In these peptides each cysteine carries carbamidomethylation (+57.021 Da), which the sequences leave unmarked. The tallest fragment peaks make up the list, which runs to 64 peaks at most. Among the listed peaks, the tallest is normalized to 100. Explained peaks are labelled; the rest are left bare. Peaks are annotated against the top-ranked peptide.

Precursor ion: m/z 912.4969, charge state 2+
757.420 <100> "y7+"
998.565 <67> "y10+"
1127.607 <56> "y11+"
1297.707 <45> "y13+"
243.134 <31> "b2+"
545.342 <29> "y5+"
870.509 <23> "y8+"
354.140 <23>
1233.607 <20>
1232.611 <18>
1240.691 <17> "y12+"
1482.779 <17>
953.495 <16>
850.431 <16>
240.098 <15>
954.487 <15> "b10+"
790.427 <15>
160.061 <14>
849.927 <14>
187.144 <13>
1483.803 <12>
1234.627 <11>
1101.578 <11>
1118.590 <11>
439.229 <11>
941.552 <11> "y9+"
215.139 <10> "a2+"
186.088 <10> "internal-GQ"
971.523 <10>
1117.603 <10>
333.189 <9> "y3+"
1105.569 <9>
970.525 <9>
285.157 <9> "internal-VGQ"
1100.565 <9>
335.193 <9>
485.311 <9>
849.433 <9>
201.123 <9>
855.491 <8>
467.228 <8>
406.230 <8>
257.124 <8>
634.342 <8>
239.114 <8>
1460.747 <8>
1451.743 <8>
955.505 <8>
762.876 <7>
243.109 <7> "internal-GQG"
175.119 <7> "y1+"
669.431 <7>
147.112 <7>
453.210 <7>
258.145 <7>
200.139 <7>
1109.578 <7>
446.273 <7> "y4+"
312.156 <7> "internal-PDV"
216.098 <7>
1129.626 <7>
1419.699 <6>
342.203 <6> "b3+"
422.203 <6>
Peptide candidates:
- IEVGQGLEGAIPDVIASR (secure, 99%)
Mods: none; Molecular formula: C79H134N22O27; Theoretical neutral mass: 1822.9789 Da; Precursor error: +0.2 ppm; Share of listed intensity explained: 50%; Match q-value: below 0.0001; Protein: TPM domain-containing protein (B9G79_12720, A0A1Z3NA91); Species: Bdellovibrio bacteriovorus; Residues the ladder does not order: I1-E2, G4-Q5, P12-D13, A16-S17

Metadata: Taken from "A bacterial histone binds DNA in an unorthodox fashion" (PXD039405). Sample details: organism: Bdellovibrio bacteriovorus; material: cells; extract: whole cell extract; method: Q Exactive, HCD, 120 min gradient. Proteins were digested with trypsin. Fragmentation was done with HCD.